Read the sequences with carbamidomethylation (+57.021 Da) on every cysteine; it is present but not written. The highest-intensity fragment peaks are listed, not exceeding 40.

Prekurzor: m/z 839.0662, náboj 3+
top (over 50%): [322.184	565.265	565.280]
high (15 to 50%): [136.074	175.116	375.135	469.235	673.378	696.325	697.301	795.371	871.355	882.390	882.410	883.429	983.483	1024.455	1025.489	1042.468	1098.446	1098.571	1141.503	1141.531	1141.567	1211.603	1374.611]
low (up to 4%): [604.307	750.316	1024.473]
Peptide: VGSISDNPTGGGVYLDTSVMGADFR, 0.90
Mods: none; Intensity explained: 59%; Source protein: L-ascorbate oxidase-like (VitviT2T_026951, A0ABY9DNC4); Protein positions: 393-417; Taxon: Vitis vinifera; Observed mass: 2514.177 Da; Residues whose order the peaks leave open: V1-G12, G21-D23
Peak labels: {"136.07": "Y immonium", "175.12": "y1", "322.18": "y2", "375.14": "int. MGAD", "469.24": "int. PTGGGV", "565.28": "y5", "696.33": "y6", "795.37": "y7", "882.41": "y8", "983.48": "y9", "1024.47": "b12-H2O", "1042.47": "b12", "1098.45": "y10", "1141.53": "b13", "1211.60": "y11", "1374.61": "y12"}

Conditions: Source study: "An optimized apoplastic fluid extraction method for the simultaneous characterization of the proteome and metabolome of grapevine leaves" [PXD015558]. Organism of origin: Vitis vinifera. Apoplastic fluid from vacuum-infiltrated leaves; proteins precipitated with ammonium acetate in methanol, separated by 1D gel into two fractions, in-gel trypsin digestion; nanoLC425 Eksigent coupled to a TripleTOF 6600, search against NCBI Vitis vinifera. Enzyme used for proteolysis: trypsin. Spectra were acquired on TripleTOF 6600.